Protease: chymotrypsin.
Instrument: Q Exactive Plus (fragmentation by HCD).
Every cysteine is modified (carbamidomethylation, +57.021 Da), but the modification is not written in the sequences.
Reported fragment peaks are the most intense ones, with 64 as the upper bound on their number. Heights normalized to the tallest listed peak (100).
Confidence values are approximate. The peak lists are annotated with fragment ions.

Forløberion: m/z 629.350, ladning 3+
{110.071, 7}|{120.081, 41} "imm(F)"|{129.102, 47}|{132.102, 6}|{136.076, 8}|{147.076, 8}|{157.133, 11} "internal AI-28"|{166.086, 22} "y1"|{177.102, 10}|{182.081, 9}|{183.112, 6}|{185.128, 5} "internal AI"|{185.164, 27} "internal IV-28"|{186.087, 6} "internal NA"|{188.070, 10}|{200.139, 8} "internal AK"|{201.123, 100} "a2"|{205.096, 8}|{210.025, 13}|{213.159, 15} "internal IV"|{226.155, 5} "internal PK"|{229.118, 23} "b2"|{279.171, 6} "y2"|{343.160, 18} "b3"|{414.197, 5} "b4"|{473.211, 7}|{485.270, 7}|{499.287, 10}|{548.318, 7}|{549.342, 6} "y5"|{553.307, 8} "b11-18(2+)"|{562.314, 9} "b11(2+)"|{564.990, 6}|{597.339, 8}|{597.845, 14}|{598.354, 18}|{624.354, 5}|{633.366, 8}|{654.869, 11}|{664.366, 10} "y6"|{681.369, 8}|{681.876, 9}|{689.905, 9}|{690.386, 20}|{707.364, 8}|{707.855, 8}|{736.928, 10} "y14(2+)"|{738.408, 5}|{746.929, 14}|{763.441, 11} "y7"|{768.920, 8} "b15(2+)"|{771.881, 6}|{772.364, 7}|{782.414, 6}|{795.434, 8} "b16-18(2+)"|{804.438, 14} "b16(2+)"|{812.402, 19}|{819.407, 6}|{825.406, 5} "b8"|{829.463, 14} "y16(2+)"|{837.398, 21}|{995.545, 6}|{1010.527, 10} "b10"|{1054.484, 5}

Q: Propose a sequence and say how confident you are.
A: DINAGPKEGKIVDAKAIF 99%

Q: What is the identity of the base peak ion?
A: The annotation at m/z 201.123 is a2, which stands for the first 2 residues (DI), charge 1+, minus CO.